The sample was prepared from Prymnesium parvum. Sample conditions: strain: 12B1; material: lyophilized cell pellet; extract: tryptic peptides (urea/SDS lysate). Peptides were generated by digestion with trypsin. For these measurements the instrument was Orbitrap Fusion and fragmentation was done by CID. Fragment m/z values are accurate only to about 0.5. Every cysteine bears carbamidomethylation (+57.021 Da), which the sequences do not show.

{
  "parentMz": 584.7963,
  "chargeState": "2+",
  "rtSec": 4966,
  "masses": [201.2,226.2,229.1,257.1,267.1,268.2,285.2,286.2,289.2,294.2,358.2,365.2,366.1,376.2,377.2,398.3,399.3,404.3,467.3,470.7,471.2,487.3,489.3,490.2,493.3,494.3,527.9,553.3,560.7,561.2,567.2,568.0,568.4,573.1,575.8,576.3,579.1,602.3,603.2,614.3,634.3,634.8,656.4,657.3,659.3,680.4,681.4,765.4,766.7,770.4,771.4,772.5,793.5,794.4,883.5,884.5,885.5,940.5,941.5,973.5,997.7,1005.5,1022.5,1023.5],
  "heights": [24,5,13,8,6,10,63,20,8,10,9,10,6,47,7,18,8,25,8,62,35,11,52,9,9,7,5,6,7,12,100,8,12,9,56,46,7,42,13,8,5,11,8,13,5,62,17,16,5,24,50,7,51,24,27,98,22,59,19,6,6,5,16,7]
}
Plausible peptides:
1) DIM[Oxidation]ILYDAAK, confident
Share of listed intensity explained: 54%
Backbone bonds with an ion: 7 of 9
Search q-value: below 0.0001
Protein match: Uncharacterized protein (AB1Y20_008381, A0AB34IT27)
Position in protein: 134-143
Species: Prymnesium parvum
Precursor neutral mass: 1167.578 Da
Order taken from the database: D1-I2
What each peak is:
* 201.2 = a2 or y2-NH3
* 229.1 = b2
* 289.2 = y3
* 358.2 = b3-H2O
* 376.2 = b3
* 377.2 = b3 isotope
* 404.3 = y4
* 470.7 = y8 2+
* 489.3 = b4
* 490.2 = b4 isotope
* 567.2 = y5
* 575.8 = p-H2O 2+
* 602.3 = b5
* 603.2 = b5 isotope
* 680.4 = y6
* 681.4 = y6 isotope
* 765.4 = b6
* 793.5 = y7
* 794.4 = y7 isotope
* 940.5 = y8
* 941.5 = y8 isotope
* 1005.5 = b9-NH3
* 1022.5 = b9
* 1023.5 = b9 isotope